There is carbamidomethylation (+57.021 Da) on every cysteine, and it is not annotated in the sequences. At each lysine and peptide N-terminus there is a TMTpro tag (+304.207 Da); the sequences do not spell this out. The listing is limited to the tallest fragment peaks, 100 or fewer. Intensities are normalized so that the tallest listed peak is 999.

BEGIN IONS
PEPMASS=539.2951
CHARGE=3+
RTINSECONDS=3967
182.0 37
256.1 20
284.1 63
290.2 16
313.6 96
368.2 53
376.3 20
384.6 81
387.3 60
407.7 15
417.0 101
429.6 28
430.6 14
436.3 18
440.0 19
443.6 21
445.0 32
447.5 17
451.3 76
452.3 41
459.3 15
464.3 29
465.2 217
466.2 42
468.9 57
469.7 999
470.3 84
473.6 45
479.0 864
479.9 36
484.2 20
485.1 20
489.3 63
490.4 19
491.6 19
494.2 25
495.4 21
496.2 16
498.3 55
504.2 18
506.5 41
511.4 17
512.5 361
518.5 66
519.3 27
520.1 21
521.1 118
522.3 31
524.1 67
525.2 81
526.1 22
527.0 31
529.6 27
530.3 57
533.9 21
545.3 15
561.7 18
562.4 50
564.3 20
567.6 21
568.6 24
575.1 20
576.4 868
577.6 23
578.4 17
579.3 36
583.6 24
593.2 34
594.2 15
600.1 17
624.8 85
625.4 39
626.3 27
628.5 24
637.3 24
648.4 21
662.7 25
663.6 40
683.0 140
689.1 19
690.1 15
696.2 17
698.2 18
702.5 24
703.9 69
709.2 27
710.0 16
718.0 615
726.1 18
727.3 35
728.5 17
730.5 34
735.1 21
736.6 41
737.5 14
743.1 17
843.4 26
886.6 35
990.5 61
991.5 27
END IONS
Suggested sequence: AIHFIHQPWY
Estimated confidence: 0.99
Competing matches: none found
Modified residues: only the fixed ones | Precursor error: +0.2 ppm | Share of listed intensity explained: 51% | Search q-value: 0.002 | Protein's organism: Homo sapiens | Specificity: one end was not made by the enzyme
Ions assigned: 182.0 y1 | 368.2 y2 | 465.2 y3 | 593.2 y4 | 843.4 y6 | 990.5 y7 | 489.3 b2 | 313.6 b3++ | 886.6 b5 | 512.5 b6++ | 576.4 b7++ | 384.6 b7+++ | 624.8 b8++ | 417.0 b8+++ | 718.0 b9++ | 479.0 b9+++ | 466.2 y3 M+1 | 490.4 b2 M+1 | 594.2 y4 M+1 | 991.5 y7 M+1

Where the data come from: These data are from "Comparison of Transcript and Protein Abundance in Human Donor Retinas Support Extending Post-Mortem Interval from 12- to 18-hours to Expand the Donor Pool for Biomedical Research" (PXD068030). Derived from Homo sapiens. Sample conditions: material: retina (macular punch inferior to fovea); mixed in multiplex: post-mortem interval 12 h and 18 h, 7 donors; fraction: high pH fraction 33% acetonitrile. Digestion: trypsin. Instrument and fragmentation method: Orbitrap Eclipse, CID. Fragment tolerance: 0.5 m/z.